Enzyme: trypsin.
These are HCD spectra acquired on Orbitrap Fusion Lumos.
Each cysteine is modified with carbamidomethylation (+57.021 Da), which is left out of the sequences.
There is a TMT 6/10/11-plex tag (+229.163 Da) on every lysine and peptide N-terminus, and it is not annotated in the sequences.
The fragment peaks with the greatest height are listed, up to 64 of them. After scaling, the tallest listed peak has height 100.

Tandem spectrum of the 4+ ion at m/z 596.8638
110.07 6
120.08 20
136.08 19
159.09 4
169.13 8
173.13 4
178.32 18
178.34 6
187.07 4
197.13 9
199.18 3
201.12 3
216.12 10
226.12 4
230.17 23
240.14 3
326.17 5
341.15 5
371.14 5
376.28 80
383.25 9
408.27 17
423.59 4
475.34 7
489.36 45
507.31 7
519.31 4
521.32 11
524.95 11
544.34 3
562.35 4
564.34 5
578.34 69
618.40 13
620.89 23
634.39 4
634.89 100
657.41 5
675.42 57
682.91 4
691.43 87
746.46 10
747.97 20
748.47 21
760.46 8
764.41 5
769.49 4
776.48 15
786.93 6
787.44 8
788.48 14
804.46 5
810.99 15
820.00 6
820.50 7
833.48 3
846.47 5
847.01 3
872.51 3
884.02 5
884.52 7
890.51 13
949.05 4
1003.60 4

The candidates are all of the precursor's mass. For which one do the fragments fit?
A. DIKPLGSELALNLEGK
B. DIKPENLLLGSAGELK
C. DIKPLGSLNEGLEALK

Option B.

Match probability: 99%
Identified fragments: 187.07 (int GE), 230.17 (tag ion), 341.15 (int PEN), 376.28 (y1), 408.27 (b3++), 489.36 (y2), 521.32 (b5++), 578.34 (b6++), 618.40 (y3), 634.89 (b7++), 657.41 (y4-H2O), 675.42 (y4), 682.91 (b8-NH3++), 691.43 (b8++), 746.46 (y5), 747.97 (b9++), 748.47 (b9++ iso1), 776.48 (b10++), 810.99 (b11-H2O++), 820.00 (b11++), 820.50 (b11++ iso1), 847.01 (b12-NH3++), 872.51 (y7-H2O), 884.02 (b13++), 884.52 (b13++ iso1), 890.51 (y7), 1003.60 (y8)